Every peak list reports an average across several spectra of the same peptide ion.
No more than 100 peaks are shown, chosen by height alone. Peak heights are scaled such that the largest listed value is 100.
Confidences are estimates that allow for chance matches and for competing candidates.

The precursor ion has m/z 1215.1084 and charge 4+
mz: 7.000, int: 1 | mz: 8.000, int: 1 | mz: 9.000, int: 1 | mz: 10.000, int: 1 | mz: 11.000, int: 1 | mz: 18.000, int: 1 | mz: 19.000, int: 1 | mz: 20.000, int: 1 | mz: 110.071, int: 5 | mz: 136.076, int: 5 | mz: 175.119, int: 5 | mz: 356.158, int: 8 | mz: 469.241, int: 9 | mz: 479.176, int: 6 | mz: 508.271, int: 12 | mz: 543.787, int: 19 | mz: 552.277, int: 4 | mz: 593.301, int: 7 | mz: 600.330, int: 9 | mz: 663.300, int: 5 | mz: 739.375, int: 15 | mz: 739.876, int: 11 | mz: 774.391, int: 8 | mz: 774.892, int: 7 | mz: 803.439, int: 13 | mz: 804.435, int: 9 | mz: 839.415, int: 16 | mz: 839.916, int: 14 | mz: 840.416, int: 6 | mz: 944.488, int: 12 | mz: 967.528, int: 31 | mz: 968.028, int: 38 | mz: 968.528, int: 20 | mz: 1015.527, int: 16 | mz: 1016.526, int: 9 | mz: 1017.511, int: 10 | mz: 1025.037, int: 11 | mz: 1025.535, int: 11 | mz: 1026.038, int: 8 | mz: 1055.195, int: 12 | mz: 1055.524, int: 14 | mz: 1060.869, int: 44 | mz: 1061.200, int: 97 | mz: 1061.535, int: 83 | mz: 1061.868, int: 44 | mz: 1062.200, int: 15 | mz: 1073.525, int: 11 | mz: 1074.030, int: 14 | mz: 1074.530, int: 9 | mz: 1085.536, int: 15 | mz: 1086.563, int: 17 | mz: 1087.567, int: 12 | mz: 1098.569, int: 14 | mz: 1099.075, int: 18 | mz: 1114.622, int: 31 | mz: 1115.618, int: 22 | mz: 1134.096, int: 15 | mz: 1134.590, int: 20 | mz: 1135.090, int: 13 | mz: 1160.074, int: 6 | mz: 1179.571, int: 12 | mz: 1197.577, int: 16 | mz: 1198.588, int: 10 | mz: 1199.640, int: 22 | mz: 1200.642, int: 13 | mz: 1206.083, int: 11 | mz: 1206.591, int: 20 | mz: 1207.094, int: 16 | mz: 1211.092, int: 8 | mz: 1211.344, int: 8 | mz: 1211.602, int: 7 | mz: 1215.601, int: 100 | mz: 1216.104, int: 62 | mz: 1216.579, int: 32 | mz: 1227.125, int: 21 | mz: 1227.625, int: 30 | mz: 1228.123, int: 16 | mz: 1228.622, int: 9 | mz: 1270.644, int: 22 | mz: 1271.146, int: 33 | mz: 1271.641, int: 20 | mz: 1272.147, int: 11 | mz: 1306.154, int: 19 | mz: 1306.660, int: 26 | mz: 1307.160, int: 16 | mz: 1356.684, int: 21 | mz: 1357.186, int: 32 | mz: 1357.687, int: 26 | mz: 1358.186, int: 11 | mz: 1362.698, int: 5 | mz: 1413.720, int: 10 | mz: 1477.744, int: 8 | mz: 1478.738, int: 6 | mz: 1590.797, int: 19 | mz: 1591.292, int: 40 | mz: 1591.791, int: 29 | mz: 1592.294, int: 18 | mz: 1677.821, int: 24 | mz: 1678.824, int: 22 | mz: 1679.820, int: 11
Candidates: {"PSRFSQAGLAAIYDAEPGSNLTASGEAFDPTQLTAAHPTLPIPSYAR": "good, 90%"}
Mods: none
Molecular formula: C216H330N58O70
Share of listed intensity explained: 77%
Backbone bonds with an ion: 20 of 46
Protein match: Endolytic peptidoglycan transglycosylase RlpA (rlpA, P10100)
Protein positions: 74-120
Protein's organism: Escherichia coli
Order not fixed by the main ion series: P1-A7, G8-L9, A15-E16, P17-L21, G25-E26, P30-H37, P38-L40, P41-I42, P43-A46
Assignments: 110.07 Imm-H, 136.08 Imm-Y, 175.12 y1, 356.16 PGSN internal, 469.24 PGSNL internal, 479.18 YDAE internal, 508.27 b10^2+, 543.79 b11^2+, 593.30 y5, 600.33 b12^2+, 739.38 b14^2+, 739.88 b14^2+ M+1, 774.39 b7, 803.44 y7, 804.44 y7 M+1, 839.42 b16^2+, 839.92 b16^2+ M+1, 840.42 b16^2+ M+2, 944.49 b9, 967.53 y18^2+, 968.03 y18^2+ M+1, 968.53 y18^2+ M+2, 1015.53 b10, 1016.53 b10 M+1, 1025.04 y19^2+, 1025.54 y19^2+ M+1, 1026.04 y19^2+ M+2, 1060.87 y31^3+, 1061.20 y31^3+ M+1, 1061.54 y31^3+ M+2, 1061.87 y31^3+ M+3, 1073.53 b21^2+, 1074.03 b21^2+ M+1, 1074.53 b21^2+ M+2, 1086.56 b11, 1087.57 b11 M+1, 1098.57 y20^2+, 1099.08 y20^2+ M+1, 1114.62 y10, 1115.62 y10 M+1, 1134.10 y21^2+, 1134.59 y21^2+ M+1, 1135.09 y21^2+ M+2, 1199.64 b12, 1200.64 b12 M+1, 1227.13 y23^2+, 1227.63 y23^2+ M+1, 1228.12 y23^2+ M+2, 1228.62 y23^2+ M+3, 1270.64 y24^2+, 1271.15 y24^2+ M+1, 1271.64 y24^2+ M+2, 1272.15 y24^2+ M+3, 1306.15 y25^2+, 1306.66 y25^2+ M+1, 1307.16 y25^2+ M+2, 1356.68 y26^2+, 1357.19 y26^2+ M+1, 1357.69 y26^2+ M+2, 1358.19 y26^2+ M+3, 1362.70 b13, 1477.74 b14, 1478.74 b14 M+1, 1590.80 y31^2+, 1591.29 y31^2+ M+1, 1591.79 y31^2+ M+2, 1592.29 y31^2+ M+3, 1677.82 b16, 1678.82 b16 M+1, 1679.82 b16 M+2

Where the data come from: Biological source: Escherichia coli. Fragmented by HCD.